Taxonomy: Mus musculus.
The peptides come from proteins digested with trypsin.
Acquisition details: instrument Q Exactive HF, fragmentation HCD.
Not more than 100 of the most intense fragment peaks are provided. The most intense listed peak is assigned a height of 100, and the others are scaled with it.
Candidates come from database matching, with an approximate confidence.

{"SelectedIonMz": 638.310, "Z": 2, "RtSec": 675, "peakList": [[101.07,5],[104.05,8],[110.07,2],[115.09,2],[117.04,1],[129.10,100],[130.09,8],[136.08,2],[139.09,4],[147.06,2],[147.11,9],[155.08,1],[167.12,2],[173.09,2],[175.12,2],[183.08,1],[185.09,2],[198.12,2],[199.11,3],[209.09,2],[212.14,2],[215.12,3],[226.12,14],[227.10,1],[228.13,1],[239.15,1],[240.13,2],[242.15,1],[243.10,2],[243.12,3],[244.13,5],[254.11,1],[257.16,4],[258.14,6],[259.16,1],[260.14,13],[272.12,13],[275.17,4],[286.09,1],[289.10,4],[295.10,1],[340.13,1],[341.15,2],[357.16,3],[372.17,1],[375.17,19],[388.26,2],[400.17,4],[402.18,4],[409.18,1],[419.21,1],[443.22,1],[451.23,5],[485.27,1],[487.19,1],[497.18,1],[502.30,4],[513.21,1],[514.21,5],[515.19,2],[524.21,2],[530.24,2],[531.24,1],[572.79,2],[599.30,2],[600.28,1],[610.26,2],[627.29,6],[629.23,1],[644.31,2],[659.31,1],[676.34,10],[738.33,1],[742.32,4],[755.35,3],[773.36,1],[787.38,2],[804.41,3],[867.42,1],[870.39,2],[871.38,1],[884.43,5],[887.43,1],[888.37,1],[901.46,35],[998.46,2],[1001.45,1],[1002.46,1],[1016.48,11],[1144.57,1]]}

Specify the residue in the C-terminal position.
K (lysine).

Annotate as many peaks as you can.
imm Q 101.07; imm M 104.05; y1-H2O 129.10; y1-NH3 130.09; y1 147.11; b2-NH3 243.12; y2-H2O 257.16; y2-NH3 258.14; b2 260.14; y2 275.17; int(DPQ) 341.15; b3-H2O 357.16; b3 375.17; y3 388.26; int(PQC[+71.0371]) 400.17; int(C[+71.0371]NL) 402.18; y7^2 451.23; y4-NH3 485.27; y4 502.30; int(PQC[+71.0371]N) 514.21; int(DPQC[+71.0371]) 515.19; int(QC[+71.0371]NL) 530.24; y9^2 572.79; b5 600.28; int(PQC[+71.0371]NL) 627.29; y5-NH3 659.31; y5 676.34; int(PQC[+71.0371]NLQ) 755.35; y6-NH3 787.38; y6 804.41; y7-NH3 884.43; b7 888.37; y7 901.46; y8-H2O 998.46; b8 1001.45; b8 M+1 1002.46; y8 1016.48

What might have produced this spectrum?
MKDPQC[+71.0371]NLQK (high)

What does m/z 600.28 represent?
The m/z 600.28 peak is b5, meaning the first 5 residues (MKDPQ), charge 1+.

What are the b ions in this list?
b2, b3, b5, b7 and b8.